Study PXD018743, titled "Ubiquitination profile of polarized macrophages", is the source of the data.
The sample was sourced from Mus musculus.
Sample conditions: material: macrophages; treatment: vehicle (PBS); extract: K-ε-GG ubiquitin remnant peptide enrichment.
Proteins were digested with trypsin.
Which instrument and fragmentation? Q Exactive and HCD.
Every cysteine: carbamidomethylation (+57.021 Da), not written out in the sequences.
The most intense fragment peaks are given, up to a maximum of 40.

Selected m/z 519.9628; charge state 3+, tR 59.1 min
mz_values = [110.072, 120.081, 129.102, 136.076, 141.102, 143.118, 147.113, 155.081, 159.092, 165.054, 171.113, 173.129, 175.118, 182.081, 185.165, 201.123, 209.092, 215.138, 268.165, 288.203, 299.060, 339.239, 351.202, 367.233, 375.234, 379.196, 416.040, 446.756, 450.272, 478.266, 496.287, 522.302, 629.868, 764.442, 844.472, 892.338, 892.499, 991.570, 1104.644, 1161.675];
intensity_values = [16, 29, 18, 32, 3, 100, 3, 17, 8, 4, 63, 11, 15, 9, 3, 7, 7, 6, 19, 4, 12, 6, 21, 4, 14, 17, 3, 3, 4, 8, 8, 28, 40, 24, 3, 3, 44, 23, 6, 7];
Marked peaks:
175.118	y1
288.203	y2
375.234	y3
522.302	y4
764.442	y5
892.499	y6
446.756	y6^2+
991.570	y7
496.287	y7^2+
1104.644	y8
1161.675	y9
629.868	y10^2+
171.113	b2
379.196	b4-18
143.118	a2
155.081	internal PG
173.129	internal SL-28
201.123	internal SL
268.165	internal PGL
367.233	internal PGLV
120.081	immonium F
Best candidate: AVEPGLVQK(gg)FSLR
Est. probability: 0.99
Modified residues: a diglycine remnant of ubiquitin on K9; Calculated monoisotopic mass: 1556.8675 Da; Error: -0.6 ppm; Intensity explained: 74%; Cleavages seen: 11 of 12; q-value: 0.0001